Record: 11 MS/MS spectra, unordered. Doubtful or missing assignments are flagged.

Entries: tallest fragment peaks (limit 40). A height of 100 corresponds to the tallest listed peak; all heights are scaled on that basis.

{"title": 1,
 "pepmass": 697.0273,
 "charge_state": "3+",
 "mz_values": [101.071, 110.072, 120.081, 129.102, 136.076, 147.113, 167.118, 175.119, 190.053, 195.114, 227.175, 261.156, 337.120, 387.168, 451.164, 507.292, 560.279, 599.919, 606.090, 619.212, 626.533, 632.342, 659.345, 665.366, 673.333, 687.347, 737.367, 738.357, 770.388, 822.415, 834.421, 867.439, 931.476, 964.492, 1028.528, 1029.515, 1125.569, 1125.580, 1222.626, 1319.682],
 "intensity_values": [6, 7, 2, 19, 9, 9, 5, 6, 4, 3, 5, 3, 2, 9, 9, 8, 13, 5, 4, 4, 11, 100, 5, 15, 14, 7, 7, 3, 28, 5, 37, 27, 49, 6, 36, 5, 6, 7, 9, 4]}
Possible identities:
1. ILASNC(+71.04)PPPPPPPPGSPSHR, 70%
2. something else, 30%
Annotated peaks: 110.072: H immonium | 167.118: internal PP-28 | 175.119: y1 | 195.114: internal PP | 227.175: b2 | 673.333: b6 | 737.367: y7 | 770.388: b7 | 834.421: y8 | 867.439: b8 | 931.476: y9 | 964.492: b9 | 1028.528: y10 | 1125.580: y11 | 1222.626: y12 | 1319.682: y13

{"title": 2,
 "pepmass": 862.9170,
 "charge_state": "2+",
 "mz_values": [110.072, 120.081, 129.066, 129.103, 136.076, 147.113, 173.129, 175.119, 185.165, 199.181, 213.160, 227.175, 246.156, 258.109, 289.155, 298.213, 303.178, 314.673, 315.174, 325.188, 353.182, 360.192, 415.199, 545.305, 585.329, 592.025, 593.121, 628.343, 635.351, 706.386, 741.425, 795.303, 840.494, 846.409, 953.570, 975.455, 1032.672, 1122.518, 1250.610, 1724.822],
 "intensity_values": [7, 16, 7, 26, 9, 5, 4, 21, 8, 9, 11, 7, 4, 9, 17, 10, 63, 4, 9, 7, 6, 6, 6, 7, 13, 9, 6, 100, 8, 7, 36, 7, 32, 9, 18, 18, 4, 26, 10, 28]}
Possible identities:
1. (+27.99)-FLADKFEWDVAEAR, 85%
2. something else, 15%
PTMs: formylation on the N-terminus
Molecular formula: C80H113N19O24
Bond coverage: 9 of 13
Source protein: Elongation factor 2 (Tb10.70.2650, Q38BE4)
Annotated peaks: 120.081: F immonium | 175.119: y1 | 246.156: y2 | 289.155: b2 | 360.192: b3 | 415.199: y7-17(2+) | 545.305: y5 | 846.409: y7 | 975.455: y8 | 1122.518: y9 | 1250.610: y10 | 1724.822: precursor

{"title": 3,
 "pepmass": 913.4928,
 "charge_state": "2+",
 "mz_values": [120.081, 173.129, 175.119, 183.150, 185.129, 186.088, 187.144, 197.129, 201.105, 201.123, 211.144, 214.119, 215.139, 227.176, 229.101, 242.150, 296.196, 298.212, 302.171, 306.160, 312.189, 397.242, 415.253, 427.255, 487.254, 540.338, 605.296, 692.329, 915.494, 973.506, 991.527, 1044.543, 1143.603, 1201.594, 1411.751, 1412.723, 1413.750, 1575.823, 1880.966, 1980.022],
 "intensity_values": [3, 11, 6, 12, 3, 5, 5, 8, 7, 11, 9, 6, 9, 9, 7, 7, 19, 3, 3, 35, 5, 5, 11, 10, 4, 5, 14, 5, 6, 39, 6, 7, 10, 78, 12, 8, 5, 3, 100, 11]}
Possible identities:
1. LTVTPIPMPALSPTMEK, 90%
PTMs: none
Molecular formula: C82H140N18O24S2
Bond coverage: 6 of 16
Source protein: Dihydrolipoamide acetyltransferase component of pyruvate dehydrogenase complex (Tb10.6k15.3080, Q38AK7)
Termini: one end was not made by the enzyme
Annotated peaks: 187.144: a2 | 197.129: b2-18 | 215.139: b2 | 296.196: b3-18 | 302.171: internal TVT | 397.242: b4-18 | 415.253: b4 | 487.254: y9(2+) | 605.296: y5 | 692.329: y6 | 973.506: y9 | 1201.594: y11

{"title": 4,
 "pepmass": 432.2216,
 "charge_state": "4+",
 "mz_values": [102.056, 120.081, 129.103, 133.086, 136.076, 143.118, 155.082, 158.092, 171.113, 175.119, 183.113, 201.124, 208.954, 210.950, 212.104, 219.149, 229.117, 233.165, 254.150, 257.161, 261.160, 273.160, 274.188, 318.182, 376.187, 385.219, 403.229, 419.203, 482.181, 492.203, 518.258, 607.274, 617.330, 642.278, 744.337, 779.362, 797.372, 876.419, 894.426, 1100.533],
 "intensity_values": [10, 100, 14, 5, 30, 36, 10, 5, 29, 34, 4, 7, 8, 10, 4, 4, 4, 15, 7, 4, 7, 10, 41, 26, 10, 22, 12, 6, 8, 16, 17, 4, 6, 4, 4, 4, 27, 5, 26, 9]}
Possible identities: not identified

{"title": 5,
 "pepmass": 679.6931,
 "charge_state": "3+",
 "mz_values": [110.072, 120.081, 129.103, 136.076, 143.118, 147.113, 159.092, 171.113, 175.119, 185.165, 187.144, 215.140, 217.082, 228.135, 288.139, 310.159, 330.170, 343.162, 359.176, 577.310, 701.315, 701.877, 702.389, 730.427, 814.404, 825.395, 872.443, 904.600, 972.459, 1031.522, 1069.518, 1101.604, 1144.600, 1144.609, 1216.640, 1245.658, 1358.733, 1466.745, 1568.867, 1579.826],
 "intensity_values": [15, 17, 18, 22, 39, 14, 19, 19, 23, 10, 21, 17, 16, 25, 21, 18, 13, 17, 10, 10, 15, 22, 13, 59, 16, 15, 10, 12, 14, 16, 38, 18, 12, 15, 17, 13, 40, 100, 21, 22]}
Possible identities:
1. AVGMVIPSTQGK(+57.02)LTGM(+15.99)AFR, 35%
2. something else, 65%
Annotated peaks: 120.081: F immonium | 143.118: a2 | 171.113: b2 | 175.119: y1 | 228.135: b3 | 288.139: internal VGM | 359.176: b4 | 1466.745: y13 | 1579.826: y14

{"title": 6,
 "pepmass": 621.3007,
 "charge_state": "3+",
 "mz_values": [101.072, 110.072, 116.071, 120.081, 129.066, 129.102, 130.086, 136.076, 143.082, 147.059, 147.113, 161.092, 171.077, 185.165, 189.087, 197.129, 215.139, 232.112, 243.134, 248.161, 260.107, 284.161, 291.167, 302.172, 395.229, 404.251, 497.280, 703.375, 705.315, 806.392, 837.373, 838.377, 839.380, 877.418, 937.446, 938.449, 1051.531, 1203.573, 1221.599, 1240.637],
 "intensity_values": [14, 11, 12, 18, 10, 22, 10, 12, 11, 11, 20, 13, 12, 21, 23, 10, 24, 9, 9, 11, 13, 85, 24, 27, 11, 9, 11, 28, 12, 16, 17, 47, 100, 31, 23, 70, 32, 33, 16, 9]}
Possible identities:
1. EIVC(+57.02)VQAGQC(+71.04)GNQIGSK, 35%
2. something else, 65%
Annotated peaks: 101.072: Q immonium | 129.102: y1-18 | 130.086: y1-17 | 147.113: y1 | 215.139: a2 | 243.134: b2 | 291.167: y3 | 404.251: y4 | 703.375: y7 | 877.418: y8

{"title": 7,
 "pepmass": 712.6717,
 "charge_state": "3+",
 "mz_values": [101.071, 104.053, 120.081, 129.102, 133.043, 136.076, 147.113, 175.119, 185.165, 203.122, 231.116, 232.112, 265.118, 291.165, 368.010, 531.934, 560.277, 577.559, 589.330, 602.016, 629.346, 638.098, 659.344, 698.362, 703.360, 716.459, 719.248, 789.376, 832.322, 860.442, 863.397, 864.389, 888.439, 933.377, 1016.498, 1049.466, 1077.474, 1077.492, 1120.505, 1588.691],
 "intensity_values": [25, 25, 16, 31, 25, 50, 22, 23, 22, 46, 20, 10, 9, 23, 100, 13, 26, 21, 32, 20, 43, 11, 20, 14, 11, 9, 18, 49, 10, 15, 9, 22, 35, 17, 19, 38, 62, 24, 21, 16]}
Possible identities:
1. MREIVC(+57.02)VQAGQ(+0.98)C(+57.02)GNQIGSK, 55%
2. MREIVC(+57.02)VQAGQC(+57.02)GN(+0.98)QIGSK, 30%
3. MREIVC(+57.02)VQAGQC(+57.02)GNQ(+0.98)IGSK, 10%
The fragments leave the site open.
Source protein: Tubulin beta chain (TB927.1.2330, Q4GYY6)
Annotated peaks (first sequence): 101.071: Q immonium | 104.053: M immonium | 129.102: y1-18 | 133.043: C(cam) immonium | 147.113: y1 | 291.165: y3 | 629.346: b5 | 703.360: y7 | 789.376: b6 | 860.442: a7 | 863.397: y8 | 888.439: b7 | 1016.498: b8 | 1049.466: y10 | 1120.505: y11 | 1588.691: y15-18

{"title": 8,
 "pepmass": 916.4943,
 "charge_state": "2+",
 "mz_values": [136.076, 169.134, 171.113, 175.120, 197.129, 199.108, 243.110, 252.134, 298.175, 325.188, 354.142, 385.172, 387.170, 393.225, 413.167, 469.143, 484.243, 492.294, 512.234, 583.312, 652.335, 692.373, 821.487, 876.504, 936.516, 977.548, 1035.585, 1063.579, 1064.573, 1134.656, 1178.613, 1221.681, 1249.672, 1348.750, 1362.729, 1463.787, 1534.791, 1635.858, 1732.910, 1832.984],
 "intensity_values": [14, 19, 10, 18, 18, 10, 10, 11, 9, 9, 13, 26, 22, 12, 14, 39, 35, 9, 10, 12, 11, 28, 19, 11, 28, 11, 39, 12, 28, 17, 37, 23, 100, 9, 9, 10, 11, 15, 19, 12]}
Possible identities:
1. VPTADVS(+27.99)VVDLTFIATR, 90%
PTMs: formylation on S7
Molecular formula: C82H134N20O27
Bond coverage: 11 of 16
Annotated peaks: 169.134: a2 | 171.113: internal PT-28 | 175.120: y1 | 197.129: b2 | 199.108: internal PT | 298.175: b3 | 385.172: internal PTAD | 484.243: b5 | 583.312: b6 | 821.487: y7 | 936.516: y8 | 1035.585: y9 | 1134.656: y10 | 1249.672: y11 | 1348.750: y12 | 1463.787: y13 | 1534.791: y14 | 1635.858: y15 | 1732.910: y16

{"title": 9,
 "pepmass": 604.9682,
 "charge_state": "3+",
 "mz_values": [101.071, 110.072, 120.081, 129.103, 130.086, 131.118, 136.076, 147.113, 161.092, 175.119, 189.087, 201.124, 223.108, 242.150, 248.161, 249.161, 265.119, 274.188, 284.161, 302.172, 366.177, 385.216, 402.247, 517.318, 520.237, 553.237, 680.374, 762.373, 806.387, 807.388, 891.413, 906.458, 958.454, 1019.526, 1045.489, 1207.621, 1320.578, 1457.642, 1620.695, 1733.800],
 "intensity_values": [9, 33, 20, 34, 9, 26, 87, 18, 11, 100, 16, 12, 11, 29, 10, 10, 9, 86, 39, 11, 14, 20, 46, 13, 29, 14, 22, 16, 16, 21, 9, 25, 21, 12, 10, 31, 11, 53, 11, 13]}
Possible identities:
1. LQVEHPVTEQVC(+47.98)QVR, 40%
2. something else, 60%
Annotated peaks: 101.071: Q immonium | 110.072: H immonium | 175.119: y1 | 242.150: b2 | 274.188: y2 | 366.177: internal VEH | 385.216: y3-17 | 402.247: y3 | 553.237: y4

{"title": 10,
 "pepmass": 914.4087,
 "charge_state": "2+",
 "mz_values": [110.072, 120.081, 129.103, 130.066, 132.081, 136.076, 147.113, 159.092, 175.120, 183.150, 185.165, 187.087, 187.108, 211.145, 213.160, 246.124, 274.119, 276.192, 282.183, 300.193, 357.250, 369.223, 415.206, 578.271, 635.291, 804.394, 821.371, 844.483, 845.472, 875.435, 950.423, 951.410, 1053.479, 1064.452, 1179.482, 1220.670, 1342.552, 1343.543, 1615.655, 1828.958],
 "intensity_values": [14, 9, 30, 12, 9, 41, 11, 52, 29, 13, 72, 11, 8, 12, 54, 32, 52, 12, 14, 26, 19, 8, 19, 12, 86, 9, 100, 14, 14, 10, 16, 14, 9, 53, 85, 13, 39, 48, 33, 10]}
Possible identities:
1. IVSWYDNEWGYSH(+15.99)R, 75%
2. something else, 25%
Annotated peaks: 110.072: H immonium | 136.076: Y immonium | 159.092: W immonium | 175.120: y1 | 185.165: a2 | 187.108: internal VS | 213.160: b2 | 246.124: internal SW-28 | 274.119: internal SW | 282.183: b3-18 | 300.193: b3 | 415.206: y3 | 578.271: y4 | 635.291: y5 | 821.371: y6 | 950.423: y7 | 1064.452: y8 | 1179.482: y9 | 1342.552: y10 | 1615.655: y12

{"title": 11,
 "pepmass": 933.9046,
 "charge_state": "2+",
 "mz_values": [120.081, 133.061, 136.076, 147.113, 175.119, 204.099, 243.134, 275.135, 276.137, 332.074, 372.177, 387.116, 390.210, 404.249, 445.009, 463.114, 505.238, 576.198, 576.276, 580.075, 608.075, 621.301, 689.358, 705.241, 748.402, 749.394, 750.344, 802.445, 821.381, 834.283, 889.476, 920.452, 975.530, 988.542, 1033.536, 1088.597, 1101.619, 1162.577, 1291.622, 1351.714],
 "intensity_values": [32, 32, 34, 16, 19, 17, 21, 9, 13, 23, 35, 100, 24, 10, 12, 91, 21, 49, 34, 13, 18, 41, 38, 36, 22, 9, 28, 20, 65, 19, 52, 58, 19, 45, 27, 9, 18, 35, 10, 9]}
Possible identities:
1. C(+39.99)MGMLEEIVAEGC(+57.02)SAVK, 70%
2. something else, 30%
Annotated peaks: 147.113: y1 | 243.134: internal LE | 332.074: b3 | 372.177: internal LEE | 404.249: y4 | 463.114: b4 | 576.198: b5 | 621.301: y6 | 705.241: b6 | 750.344: y7 | 821.381: y8 | 834.283: b7 | 920.452: y9 | 1033.536: y10 | 1162.577: y11 | 1291.622: y12

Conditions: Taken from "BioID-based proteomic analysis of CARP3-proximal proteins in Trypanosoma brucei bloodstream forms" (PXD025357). Source species: Trypanosoma brucei. Digestion was done with trypsin. Acquisition instrument: Q Exactive. The peak lists were processed by MaxQuant, which moves fragments of known charge to their 1+ m/z.